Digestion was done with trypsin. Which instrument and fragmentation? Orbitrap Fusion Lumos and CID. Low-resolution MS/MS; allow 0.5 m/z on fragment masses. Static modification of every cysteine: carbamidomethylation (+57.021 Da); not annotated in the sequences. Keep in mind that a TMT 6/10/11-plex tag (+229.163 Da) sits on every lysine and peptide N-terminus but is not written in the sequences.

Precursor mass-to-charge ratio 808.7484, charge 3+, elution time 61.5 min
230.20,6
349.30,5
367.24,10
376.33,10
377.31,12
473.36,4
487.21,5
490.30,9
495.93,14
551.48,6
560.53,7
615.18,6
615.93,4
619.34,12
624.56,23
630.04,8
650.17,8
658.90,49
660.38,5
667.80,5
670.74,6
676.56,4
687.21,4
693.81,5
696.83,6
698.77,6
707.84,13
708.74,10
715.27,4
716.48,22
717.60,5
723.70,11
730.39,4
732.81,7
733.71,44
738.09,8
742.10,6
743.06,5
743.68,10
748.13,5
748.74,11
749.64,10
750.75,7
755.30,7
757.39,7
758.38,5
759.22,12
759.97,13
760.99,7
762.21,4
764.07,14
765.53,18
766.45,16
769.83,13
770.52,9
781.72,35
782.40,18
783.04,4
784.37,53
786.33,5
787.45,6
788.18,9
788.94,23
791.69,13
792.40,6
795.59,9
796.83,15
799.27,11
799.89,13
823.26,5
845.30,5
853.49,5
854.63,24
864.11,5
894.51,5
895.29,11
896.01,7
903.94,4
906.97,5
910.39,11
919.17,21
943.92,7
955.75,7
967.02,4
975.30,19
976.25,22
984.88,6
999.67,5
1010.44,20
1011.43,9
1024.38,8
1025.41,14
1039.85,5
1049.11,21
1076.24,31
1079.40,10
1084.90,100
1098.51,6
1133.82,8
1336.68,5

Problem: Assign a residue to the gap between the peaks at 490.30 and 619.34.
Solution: Between the peaks lies a gap of 129.04, matching glutamate (E), for which the residue mass is 129.04.

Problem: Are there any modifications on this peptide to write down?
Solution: Yes, list phosphorylation on S7.

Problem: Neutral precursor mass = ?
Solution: Evaluating 3 × (m/z − 1.00728) gives 2423.223 Da.

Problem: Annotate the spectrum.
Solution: {"376.33": "y1", "733.71": "y2", "367.24": "y2^2", "495.93": "y4^2", "624.56": "y6^2", "707.84": "y7^2", "765.53": "y8^2", "377.31": "b1", "490.30": "b2", "619.34": "b3", "1010.44": "b6", "781.72": "b10^2", "1025.41": "b12^2", "658.90": "y7-H3PO4^2", "854.63": "y10-H3PO4^2", "919.17": "y11-H3PO4^2", "1336.68": "b9-H3PO4", "732.81": "b10-H3PO4^2", "976.25": "b12-H3PO4^2", "349.30": "a1", "716.48": "y2-NH3 or y8-H3PO4^2", "1011.43": "b6 M+1"}

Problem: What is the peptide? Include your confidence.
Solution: FIEFEDS(ph)QEQEKK (very high)

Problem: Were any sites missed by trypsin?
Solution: Cleavage was missed after K12, for a total of 1.